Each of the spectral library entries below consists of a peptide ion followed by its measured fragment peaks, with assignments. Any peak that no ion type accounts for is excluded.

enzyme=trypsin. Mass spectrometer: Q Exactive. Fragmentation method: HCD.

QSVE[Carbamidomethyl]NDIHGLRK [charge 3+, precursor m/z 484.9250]
110.072[100] <H immonium>
473.320[76] <y4>
129.103[71] <y1-H2O>
305.693[67] <y5++>
610.380[61] <y5>
712.292[44] <b6-H2O>
362.236[30] <y6++>
478.920[27] <precursor-H2O+++>
101.072[25] <a1>
569.804[22] <y9++>
198.088[21] <b2-H2O>
476.773[19] <y8++>
147.113[19] <y1>
130.087[14] <y1-NH3>
199.072[13] <b2-NH3>
251.150[13] <int. IH>
619.340[13] <y10++>
561.295[12] <y9-NH3++>
230.078[12] <int. ND>
297.156[12] <b3-H2O>
560.799[11] <y9-H2O++>
723.468[11] <y6>
952.533[10] <y8>
483.219[10] <b4-H2O>
188.103[9] <a2>
286.140[9] <int. VE[Carbamidomethyl]>
416.144[9] <int. E[Carbamidomethyl]ND>
258.145[8] <int. VE[Carbamidomethyl]-CO>
419.750[8] <y7++>
216.098[7] <b2>
112.088[7] <R-NH3 immonium>
Estimated confidence: probable